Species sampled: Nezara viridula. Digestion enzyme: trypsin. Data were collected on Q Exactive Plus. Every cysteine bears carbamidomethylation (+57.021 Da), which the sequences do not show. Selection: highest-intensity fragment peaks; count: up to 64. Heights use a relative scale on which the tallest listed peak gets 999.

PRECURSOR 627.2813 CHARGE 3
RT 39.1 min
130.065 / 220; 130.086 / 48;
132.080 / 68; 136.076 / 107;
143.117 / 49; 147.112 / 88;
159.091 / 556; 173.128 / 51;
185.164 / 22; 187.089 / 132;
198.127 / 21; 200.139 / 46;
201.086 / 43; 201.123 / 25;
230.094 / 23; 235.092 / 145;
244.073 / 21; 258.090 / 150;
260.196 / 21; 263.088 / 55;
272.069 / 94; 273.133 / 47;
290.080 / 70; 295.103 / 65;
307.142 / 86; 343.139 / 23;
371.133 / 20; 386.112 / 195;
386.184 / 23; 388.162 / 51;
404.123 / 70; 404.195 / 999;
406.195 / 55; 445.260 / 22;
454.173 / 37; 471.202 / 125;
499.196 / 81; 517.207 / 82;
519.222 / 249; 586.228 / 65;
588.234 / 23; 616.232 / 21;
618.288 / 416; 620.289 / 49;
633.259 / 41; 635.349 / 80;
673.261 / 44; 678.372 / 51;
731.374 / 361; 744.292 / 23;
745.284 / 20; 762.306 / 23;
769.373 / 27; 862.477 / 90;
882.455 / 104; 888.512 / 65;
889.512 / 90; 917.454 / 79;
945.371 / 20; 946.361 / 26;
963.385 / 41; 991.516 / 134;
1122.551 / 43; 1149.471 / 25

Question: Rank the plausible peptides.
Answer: ECNISSASNWLVDPCK
Estimated probability: 0.99

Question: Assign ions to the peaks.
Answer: 130.09 y1-NH3; 147.11 y1; 159.09 immonium W; 173.13 internal-IS-CO; 201.12 internal-IS; 230.09 internal-PC-CO; 258.09 internal-PC; 272.07 b2-H2O; 290.08 b2; 307.14 y2; 386.11 b3-H2O; 386.18 y3-H2O; 388.16 internal-CNI; 404.12 b3; 404.20 y3; 499.20 b4-H2O; 517.21 b4; 519.22 y4; 586.23 b5-H2O; 618.29 y5; 673.26 b6-H2O; 731.37 y6; 744.29 b7-H2O; 745.28 b7-NH3; 762.31 b7; 917.45 y7; 945.37 b9-H2O; 946.36 b9-NH3; 963.39 b9; 1149.47 b10

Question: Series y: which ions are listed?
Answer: y1, y2, y3, y4, y5, y6 and y7.